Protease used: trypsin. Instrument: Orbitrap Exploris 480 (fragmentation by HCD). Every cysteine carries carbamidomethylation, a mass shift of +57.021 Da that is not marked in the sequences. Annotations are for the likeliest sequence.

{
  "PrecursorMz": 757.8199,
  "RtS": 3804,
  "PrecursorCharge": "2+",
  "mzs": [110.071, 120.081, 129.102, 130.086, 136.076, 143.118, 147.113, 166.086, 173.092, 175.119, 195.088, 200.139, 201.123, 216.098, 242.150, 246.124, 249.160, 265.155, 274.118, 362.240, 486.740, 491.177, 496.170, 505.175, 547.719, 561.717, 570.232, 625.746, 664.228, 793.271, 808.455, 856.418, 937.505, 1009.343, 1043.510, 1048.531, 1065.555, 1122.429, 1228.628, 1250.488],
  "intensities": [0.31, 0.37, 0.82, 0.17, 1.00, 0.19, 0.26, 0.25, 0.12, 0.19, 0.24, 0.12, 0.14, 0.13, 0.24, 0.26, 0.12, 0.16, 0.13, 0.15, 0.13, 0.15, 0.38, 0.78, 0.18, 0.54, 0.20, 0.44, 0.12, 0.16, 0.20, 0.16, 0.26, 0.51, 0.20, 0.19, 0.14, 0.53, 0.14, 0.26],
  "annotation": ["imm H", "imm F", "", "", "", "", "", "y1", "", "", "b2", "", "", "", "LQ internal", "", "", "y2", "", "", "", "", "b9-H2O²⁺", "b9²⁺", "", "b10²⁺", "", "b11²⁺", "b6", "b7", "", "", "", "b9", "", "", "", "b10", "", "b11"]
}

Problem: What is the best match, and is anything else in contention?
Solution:
1) GHCGHDESELQVF [almost certain, 99%]

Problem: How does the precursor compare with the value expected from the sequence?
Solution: The error is -0.2 ppm, given a calculated m/z of 757.8201.

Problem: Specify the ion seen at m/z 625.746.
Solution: Peak at m/z 625.746, assigned b11²⁺: the first 11 residues (GHCGHDESELQ), charge 2+.